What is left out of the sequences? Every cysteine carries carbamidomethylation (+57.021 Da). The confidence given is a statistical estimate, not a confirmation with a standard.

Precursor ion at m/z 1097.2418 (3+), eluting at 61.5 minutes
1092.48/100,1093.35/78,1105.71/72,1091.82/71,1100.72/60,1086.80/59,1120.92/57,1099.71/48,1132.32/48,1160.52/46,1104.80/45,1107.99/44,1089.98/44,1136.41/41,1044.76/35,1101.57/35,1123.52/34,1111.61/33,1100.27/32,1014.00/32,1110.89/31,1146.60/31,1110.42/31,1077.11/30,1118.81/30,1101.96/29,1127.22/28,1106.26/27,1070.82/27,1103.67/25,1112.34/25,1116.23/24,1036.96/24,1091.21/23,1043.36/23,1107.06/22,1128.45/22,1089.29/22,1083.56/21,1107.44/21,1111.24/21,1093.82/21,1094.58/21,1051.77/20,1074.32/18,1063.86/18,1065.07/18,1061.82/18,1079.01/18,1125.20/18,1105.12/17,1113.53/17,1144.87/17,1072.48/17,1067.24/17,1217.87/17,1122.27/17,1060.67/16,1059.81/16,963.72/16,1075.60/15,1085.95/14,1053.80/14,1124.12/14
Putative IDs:
- FPFPLGNILGGGAHAGPGTPDIQEILICATGAK | low, 60%
Observed mass: 3288.704 Da
Labelled peaks:
y10+	1075.60
y21++	1060.67
y22++	1089.29
b23++	1107.99

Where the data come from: Sample: Nitrosopumilus maritimus SCM1. The sample was digested using trypsin. Instrument used: Orbitrap Fusion. Fragment tolerance: 0.5 m/z.